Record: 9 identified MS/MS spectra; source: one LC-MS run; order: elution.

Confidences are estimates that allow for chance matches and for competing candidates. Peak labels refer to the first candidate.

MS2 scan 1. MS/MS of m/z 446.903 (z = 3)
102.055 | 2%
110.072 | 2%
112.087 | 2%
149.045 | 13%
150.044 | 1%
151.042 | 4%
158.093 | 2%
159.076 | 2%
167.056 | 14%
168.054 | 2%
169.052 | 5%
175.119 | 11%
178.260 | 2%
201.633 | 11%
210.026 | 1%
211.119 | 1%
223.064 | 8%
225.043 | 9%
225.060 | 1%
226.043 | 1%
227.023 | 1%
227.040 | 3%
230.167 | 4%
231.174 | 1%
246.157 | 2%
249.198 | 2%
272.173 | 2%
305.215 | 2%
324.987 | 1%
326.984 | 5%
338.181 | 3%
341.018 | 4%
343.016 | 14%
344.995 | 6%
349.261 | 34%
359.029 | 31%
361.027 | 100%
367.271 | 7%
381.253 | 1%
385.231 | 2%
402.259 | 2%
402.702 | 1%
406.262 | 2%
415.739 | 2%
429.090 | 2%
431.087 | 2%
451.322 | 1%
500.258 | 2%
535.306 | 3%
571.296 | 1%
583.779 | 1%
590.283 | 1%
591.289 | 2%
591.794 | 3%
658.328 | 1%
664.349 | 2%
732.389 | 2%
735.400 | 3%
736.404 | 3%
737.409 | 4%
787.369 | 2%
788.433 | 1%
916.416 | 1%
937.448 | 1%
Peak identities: y1 +R = 175.12, y3 +AR = 402.26, y3²⁺ = 201.63, y6²⁺ +SAD = 338.18, y7²⁺ +E = 402.70, b1 +[TMTpro]-T = 406.26, b2 +E = 535.31, b3 +E = 664.35, b6 +SAD = 937.45, y1-NH3 = 158.09, y3-NH3 = 385.23, y4-NH3 = 500.26, y5-NH3 = 571.30, y6-NH3 = 658.33, y7-NH3 = 787.37, y8-NH3 = 916.42, immonium E = 102.06, immonium R-NH3 = 112.09, intact tag = 305.22
Ranked matches:
  [TMTpro]-TEESADARR (prob. 0.90)

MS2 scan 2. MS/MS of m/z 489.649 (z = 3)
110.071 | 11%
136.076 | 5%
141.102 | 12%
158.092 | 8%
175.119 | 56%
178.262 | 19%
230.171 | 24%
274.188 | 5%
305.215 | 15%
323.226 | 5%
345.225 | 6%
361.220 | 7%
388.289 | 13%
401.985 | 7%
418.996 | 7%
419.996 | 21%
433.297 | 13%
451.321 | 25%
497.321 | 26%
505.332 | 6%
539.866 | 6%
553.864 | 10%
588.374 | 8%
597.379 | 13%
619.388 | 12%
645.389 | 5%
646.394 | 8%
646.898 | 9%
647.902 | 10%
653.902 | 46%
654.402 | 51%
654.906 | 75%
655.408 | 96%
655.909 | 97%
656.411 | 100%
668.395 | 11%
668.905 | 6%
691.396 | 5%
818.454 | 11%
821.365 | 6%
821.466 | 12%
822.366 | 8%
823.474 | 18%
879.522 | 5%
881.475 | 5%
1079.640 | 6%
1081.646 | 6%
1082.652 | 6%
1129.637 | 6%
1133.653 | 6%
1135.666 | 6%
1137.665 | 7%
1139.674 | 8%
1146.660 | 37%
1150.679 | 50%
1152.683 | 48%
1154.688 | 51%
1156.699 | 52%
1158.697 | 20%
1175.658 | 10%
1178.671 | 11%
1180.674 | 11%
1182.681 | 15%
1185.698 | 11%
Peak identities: y1 +R = 175.12, y2 +V = 274.19, y3 +S = 361.22, b3²⁺ +[TMTpro]-QK[TMTpro]Q = 497.32, b4²⁺ +I = 553.86, b5²⁺ +S = 597.38, y1-NH3 = 158.09, b5-H2O²⁺ = 588.37, intact tag = 305.22
Ranked matches:
  [TMTpro]-QK[TMTpro]QISVR (prob. 0.90)

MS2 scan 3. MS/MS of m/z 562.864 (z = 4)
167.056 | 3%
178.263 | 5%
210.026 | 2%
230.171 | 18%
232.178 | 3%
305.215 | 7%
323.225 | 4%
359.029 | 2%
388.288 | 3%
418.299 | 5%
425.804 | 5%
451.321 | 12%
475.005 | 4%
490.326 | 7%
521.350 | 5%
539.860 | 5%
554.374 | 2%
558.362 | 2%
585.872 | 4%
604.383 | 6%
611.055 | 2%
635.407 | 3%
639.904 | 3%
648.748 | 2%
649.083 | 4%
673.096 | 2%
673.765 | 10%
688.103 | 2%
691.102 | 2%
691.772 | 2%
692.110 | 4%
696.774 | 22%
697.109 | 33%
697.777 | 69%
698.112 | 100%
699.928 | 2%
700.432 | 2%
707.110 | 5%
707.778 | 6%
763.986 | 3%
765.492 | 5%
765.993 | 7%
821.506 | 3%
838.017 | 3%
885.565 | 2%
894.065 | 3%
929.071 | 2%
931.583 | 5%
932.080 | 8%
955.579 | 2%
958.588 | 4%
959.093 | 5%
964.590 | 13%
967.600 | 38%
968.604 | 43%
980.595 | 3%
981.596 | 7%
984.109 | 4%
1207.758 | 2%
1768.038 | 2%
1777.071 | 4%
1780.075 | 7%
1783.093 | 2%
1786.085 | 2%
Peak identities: y1 +K[TMTpro] = 451.32, y4²⁺ +ASK[TMTpro] = 521.35, y5²⁺ +E = 585.87, y6²⁺ +V = 635.41, y7²⁺ +E = 699.93, y8³⁺ +K[TMTpro] = 611.06, b1 +[TMTpro]-L = 418.30, b2²⁺ +K[TMTpro] = 425.80, b3²⁺ +E = 490.33, b4²⁺ +V = 539.86, b5 +E = 1207.76, b5²⁺ = 604.38, b6²⁺ +A = 639.90, precursor-H2O⁴⁺ = 558.36, intact tag = 305.22, y7²⁺ M+1 = 700.43
Ranked matches:
  [TMTpro]-LK[TMTpro]EVEASK[TMTpro]K[TMTpro] (prob. 0.90)

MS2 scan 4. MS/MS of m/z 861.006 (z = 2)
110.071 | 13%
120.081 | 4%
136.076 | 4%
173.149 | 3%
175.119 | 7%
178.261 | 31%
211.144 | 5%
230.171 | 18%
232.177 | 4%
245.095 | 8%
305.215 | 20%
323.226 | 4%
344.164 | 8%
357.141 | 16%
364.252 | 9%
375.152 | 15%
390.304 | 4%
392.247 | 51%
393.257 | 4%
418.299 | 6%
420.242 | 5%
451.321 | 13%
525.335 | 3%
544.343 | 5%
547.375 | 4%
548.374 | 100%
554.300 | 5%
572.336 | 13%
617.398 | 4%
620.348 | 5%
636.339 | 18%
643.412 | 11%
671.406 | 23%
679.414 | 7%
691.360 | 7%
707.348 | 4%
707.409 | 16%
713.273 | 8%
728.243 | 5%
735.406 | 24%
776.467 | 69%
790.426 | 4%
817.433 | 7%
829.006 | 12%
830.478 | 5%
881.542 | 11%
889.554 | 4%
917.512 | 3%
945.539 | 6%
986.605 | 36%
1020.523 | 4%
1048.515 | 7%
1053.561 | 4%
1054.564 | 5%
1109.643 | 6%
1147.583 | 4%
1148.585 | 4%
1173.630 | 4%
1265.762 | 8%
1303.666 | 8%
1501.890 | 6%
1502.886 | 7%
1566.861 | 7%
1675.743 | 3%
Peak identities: y1 +K[TMTpro] = 451.32, y2 +P = 548.37, y3 +M = 679.41, y4 +P = 776.47, y5 +L = 889.55, y6 +P = 986.61, b1 +[TMTpro]-S = 392.25, b3 +PM[Oxidation] = 636.34, b4 +V = 735.41, b6 +PL = 945.54, b8 +PM = 1173.63, y9-CH4SO = 1265.76, b3-CH4SO = 572.34, b4-CH4SO = 671.41, b6-CH4SO = 881.54, b8-CH4SO = 1109.64, a1 = 364.25, a4 = 707.41, precursor-CH4SO²⁺ = 829.01, internal-PL = 211.14, internal-PM[Oxidation] = 245.10, internal-PM[Oxidation]V = 344.16, internal-PM[Oxidation]VPL = 554.30, intact tag = 305.22
Ranked matches:
  [TMTpro]-SPM[Oxidation]VPLPMPK[TMTpro] (prob. 0.99)

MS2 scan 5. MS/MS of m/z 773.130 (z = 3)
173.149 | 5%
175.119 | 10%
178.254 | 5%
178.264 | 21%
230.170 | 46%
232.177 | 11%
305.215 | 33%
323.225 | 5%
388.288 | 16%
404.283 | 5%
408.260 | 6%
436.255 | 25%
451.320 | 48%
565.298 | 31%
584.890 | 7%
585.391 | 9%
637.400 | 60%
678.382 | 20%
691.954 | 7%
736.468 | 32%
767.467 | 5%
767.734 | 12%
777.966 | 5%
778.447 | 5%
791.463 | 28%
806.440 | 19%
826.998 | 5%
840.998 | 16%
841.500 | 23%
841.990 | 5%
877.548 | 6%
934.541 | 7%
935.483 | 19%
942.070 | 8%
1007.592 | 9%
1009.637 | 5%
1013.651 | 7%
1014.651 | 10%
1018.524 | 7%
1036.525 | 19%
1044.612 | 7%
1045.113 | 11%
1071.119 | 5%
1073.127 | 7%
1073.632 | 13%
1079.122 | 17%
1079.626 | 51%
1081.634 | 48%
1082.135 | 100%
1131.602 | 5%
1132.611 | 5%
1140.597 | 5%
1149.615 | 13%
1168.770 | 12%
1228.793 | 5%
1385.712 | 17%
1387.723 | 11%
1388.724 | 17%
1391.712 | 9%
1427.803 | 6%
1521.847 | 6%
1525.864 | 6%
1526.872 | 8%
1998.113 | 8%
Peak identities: y1 +K[TMTpro] = 451.32, y2 +W = 637.40, y3 +V = 736.47, y4 +K[TMTpro] = 1168.77, y4²⁺ = 584.89, y6²⁺ +TI = 691.95, b1 +[TMTpro]-M = 436.26, b2 +E = 565.30, b3 +L = 678.38, b4 +Q = 806.44, b5 +E = 935.48, b6 +T = 1036.53, b7 +I = 1149.62, b8²⁺ +K[TMTpro] = 791.46, b9²⁺ +V = 841.00, b6-H2O = 1018.52, b7-H2O = 1131.60, a1 = 408.26, a4 = 778.45, intact tag = 305.22, y4²⁺ M+1 = 585.39, b9²⁺ M+1 = 841.50, b7-H2O M+1 = 1132.61
Ranked matches:
  [TMTpro]-MELQETIK[TMTpro]VWK[TMTpro] (prob. 0.99)

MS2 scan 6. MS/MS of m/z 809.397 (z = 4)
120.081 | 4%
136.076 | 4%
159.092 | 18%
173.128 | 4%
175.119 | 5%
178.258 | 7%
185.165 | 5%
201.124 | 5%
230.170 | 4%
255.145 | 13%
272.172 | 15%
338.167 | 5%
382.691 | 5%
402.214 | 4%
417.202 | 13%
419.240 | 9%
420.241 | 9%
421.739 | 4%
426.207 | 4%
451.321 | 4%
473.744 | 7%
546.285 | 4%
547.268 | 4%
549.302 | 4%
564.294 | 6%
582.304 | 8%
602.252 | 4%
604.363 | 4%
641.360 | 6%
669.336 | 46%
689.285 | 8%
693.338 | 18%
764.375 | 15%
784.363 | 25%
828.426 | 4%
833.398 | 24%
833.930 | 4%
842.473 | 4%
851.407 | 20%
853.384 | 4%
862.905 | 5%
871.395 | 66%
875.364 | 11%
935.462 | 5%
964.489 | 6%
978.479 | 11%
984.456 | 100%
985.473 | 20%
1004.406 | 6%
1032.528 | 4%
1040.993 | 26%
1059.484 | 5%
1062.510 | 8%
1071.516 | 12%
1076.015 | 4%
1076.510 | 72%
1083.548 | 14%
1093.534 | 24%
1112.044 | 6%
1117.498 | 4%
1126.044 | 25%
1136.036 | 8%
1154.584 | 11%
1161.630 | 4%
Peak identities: y1 +R = 175.12, y2 +P = 272.17, y3 +F = 419.24, y4 +Y = 582.30, y5 +S = 669.34, y6 +D = 784.36, y7 +S = 871.40, y9 +VI = 1083.55, y10 +A = 1154.58, y14²⁺ = 833.93, y17²⁺ +SSD = 978.48, y18²⁺ +W = 1071.52, y19²⁺ +E = 1136.04, b1 +[TMTpro]-D = 420.24, b3 +GS = 564.29, b4 +E = 693.34, b5 +A = 764.38, b6 +S = 851.41, b7 +L = 964.49, b8 +E = 1093.53, b13²⁺ = 862.91, b15²⁺ +QD = 984.46, b16²⁺ +I = 1040.99, b17²⁺ +A = 1076.51, b18²⁺ +V = 1126.04, y2-NH3 = 255.15, y3-NH3 = 402.21, y7-H2O = 853.38, y18-H2O²⁺ = 1062.51, b3-H2O = 546.29, b6-H2O = 833.40, internal-SL-CO = 173.13, internal-SL = 201.12, immonium F = 120.08, immonium Y = 136.08, immonium W = 159.09
Ranked matches:
  [TMTpro]-DGSEASLEWSSDRQDIAVISDSYFPR (prob. 0.99)

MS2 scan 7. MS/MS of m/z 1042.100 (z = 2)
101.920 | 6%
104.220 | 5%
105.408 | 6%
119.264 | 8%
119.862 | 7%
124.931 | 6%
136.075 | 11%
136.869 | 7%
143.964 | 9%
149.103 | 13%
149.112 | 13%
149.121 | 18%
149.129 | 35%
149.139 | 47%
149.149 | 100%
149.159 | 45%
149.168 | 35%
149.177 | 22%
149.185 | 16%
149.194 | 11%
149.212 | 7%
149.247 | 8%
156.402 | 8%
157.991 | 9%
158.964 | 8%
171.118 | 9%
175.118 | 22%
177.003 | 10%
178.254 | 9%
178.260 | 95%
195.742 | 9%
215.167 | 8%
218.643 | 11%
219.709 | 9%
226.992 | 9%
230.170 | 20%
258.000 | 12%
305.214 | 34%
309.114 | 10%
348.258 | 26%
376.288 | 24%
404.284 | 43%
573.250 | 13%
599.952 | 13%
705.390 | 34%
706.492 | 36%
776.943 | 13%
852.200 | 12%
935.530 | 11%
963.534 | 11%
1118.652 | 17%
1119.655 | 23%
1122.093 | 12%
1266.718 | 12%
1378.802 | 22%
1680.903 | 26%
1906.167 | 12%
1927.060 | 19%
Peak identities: y1 +R = 175.12, y3 +K[TMTpro]V = 706.49, y7 = 1118.65, y9 +LF = 1378.80, b1 +[TMTpro]-V = 404.28, b3 +WD = 705.39, a1 = 376.29, intact tag = 305.21, y7 M+1 = 1119.66
Ranked matches:
  [TMTpro]-VWDLFPEADK[TMTpro]VR (prob. 0.90)

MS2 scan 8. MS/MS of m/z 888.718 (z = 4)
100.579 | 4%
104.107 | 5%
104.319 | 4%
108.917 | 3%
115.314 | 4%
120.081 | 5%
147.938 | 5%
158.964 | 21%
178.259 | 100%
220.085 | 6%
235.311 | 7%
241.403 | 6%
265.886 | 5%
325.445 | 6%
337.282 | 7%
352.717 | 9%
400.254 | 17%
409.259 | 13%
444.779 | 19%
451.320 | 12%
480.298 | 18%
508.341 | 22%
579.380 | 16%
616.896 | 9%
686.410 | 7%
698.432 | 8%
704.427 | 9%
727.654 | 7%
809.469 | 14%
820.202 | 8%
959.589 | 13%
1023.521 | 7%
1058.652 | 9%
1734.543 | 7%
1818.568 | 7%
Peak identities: y1 +K[TMTpro] = 451.32, y2 +G = 508.34, y3 +A = 579.38, y5 +TE = 809.47, b4 = 704.43, b7 +LAA = 959.59, b8 +V = 1058.65, b4-H2O = 686.41, immonium F = 120.08
Ranked matches:
  [TMTpro]-ALQSLAAVFSSSGYQGETDLNDAITEAGK[TMTpro] (prob. 0.90)

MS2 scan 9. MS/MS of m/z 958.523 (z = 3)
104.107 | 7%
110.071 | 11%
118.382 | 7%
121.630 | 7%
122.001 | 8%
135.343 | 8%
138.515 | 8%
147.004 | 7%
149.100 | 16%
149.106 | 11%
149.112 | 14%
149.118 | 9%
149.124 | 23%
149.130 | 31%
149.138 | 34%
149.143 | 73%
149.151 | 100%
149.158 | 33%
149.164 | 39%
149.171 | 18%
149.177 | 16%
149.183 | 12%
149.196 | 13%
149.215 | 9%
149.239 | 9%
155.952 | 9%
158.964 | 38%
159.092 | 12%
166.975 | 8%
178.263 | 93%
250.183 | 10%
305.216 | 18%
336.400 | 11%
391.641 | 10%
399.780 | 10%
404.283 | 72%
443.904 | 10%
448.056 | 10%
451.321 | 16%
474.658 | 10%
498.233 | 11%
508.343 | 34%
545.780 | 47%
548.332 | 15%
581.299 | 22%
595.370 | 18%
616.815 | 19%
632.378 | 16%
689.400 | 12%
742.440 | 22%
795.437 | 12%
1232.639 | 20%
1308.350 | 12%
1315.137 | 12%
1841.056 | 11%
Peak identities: y1 +K[TMTpro] = 451.32, y2 +G = 508.34, y3 +S = 595.37, y4 +F = 742.44, b1 +[TMTpro]-V = 404.28, b3 +PM = 632.38, b4 +G = 689.40, b10 = 1232.64, immonium W = 159.09, intact tag = 305.22
Ranked matches:
  [TMTpro]-VPMGSGQEAAVAVTWTEIFSGK[TMTpro] (prob. 0.90)

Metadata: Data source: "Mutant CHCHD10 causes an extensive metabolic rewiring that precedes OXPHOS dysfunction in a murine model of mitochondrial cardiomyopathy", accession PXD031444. The material is from Mus musculus. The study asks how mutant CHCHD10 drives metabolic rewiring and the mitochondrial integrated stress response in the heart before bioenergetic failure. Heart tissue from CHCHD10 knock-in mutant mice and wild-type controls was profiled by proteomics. Sample details: material: heart. The protease used was trypsin. Which instrument and fragmentation? Orbitrap Fusion Lumos and HCD.